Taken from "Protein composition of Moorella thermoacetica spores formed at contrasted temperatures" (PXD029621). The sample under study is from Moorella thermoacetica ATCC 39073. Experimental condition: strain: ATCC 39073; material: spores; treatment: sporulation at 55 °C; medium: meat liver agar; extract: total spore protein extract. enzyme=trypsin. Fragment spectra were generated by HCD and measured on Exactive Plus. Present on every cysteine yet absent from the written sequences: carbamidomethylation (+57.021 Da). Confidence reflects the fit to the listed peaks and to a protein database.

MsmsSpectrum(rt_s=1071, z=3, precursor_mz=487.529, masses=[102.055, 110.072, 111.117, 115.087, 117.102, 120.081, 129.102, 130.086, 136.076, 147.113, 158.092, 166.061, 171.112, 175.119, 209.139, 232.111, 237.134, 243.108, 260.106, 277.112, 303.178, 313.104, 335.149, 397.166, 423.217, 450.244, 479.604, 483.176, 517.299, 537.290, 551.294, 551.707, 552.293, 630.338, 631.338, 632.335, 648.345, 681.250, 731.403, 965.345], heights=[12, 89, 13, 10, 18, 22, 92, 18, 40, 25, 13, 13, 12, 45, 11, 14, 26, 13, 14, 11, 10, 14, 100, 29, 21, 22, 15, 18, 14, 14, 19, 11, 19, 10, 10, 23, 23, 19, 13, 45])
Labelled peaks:
175.12	y1
335.15	y2
965.35	y7
483.18	y7^2+
551.71	y8^2+
681.25	y10^2+
260.11	b2
158.09	y1-NH3
232.11	a2
397.17	internal CVH
102.06	imm E
110.07	imm H
Proposed peptides:
1. VCVHPCEEN(deam)CR 98%
PTMs: deamidation on N9
Monoisotopic mass: 1459.5643 Da
Bonds covered: 6 of 10
Neutral mass: 1459.565 Da